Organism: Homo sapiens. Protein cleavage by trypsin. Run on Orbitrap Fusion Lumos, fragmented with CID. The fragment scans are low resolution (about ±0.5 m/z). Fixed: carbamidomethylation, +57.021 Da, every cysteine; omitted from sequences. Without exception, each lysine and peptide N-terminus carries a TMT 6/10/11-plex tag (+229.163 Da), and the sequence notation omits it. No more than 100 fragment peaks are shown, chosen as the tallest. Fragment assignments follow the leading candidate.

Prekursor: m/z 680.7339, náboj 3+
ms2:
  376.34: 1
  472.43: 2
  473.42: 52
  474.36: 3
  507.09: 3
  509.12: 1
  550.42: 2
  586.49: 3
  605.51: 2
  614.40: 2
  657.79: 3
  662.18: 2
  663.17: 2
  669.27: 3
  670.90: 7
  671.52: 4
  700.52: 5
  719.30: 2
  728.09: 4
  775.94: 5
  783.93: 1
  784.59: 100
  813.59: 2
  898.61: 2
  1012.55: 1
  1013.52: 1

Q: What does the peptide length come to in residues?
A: Length: 14 residues.

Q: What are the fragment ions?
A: b12++ 784.59 | y2+ 473.42 | b10++ 670.90 | y4+ 700.52 | b4+ 671.52 | b11++ 728.09 | y2+ isotope 474.36 | b7++ 507.09 | y3+ 586.49 | b9++ 614.40 | b6+ 898.61 | y5+ 813.59 | y1+ 376.34

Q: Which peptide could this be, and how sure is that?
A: EQALNLNSQLNIPK
Certainty: 99%

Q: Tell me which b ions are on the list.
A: b4, b6, b7, b9, b10, b11 and b12.

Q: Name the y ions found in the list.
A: y1, y2, y3, y4 and y5.

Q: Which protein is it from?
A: Protein PTHB1 (BBS9, Q3SYG4), residues 790 to 803.

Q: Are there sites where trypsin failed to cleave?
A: No, none.